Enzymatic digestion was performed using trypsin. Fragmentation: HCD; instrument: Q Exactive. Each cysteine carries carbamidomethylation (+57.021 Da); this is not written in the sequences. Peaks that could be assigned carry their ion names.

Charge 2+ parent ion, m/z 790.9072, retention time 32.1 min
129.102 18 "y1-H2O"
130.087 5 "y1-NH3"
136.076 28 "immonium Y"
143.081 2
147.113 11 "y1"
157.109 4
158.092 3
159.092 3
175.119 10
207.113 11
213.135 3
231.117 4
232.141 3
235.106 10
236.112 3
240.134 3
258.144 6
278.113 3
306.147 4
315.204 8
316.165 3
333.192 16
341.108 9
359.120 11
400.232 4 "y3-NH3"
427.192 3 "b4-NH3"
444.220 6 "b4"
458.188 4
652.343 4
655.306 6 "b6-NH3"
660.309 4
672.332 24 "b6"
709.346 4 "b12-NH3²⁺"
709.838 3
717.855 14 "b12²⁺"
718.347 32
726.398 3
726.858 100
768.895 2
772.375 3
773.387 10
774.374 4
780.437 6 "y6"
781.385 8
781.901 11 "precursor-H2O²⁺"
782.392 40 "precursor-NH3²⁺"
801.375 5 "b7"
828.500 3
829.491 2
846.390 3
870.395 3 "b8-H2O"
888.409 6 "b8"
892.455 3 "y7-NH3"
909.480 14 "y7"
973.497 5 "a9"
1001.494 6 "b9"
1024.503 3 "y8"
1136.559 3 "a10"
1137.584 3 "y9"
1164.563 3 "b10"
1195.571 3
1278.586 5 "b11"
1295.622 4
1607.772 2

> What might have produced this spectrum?
1. RTGELDESIYNRK - 99%

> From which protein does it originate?
Sodium/dicarboxylate symporter family protein (TDE_0130, Q73RF9), residues 440 to 452.

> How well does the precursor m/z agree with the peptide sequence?
The m/z calculates to 790.9050, so the error is +2.8 ppm.

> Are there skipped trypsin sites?
2, namely after R1 and R12.

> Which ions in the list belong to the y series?
y1, y6, y7, y8 and y9.